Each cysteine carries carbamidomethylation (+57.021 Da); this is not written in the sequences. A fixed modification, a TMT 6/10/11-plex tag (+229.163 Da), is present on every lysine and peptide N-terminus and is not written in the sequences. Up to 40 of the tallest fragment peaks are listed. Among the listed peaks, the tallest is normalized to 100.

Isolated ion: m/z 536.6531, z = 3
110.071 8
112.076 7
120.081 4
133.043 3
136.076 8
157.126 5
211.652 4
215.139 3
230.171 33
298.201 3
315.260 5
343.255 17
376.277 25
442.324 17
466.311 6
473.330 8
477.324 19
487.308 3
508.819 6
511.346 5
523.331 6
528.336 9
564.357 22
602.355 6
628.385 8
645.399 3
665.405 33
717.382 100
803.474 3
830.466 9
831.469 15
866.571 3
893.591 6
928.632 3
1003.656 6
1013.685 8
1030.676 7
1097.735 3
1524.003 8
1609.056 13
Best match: LVCDLITSTK
Confidence in the match: 0.99
Modifications: only the fixed ones
Chemical formula: C65[13C]8H128N14[15N]2O21S
Calculated monoisotopic mass: 1606.9370 Da
Explained intensity: 63%
Bond coverage: 9 of 9
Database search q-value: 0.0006
Protein: Inositol 1,4,5-trisphosphate-gated calcium channel ITPR3 (ITPR3, Q14573)
Location: 1736-1745
Stretches of unproven order: none
What each peak is:
imm C(cam) 133.04
int(IT) 215.14
whole tag 230.17
a1 315.26
b1 343.26
y1 376.28
b2 442.32
y2 477.32
y3 564.36
b3 602.36
y4 665.41
b4 717.38
b5 830.47

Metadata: Organism: Homo sapiens. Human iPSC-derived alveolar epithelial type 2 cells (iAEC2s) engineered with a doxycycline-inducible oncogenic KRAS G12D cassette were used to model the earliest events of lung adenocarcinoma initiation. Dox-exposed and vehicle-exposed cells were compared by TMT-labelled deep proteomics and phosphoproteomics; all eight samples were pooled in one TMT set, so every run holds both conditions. Sample details: strain: iPSC line with NKX2-1 GFP and SFTPC tdTomato reporters; material: iPSC-derived alveolar epithelial type 2 cells; genotype: doxycycline-inducible KRAS G12D in AAVS1; extract: whole proteome; tmt mix: doxycycline vs vehicle. For digestion, trypsin was used. Instrument used: Q Exactive HF-X. These are deconvoluted peaks, so an ion of higher charge, the precursor included, can appear at its 1+ m/z.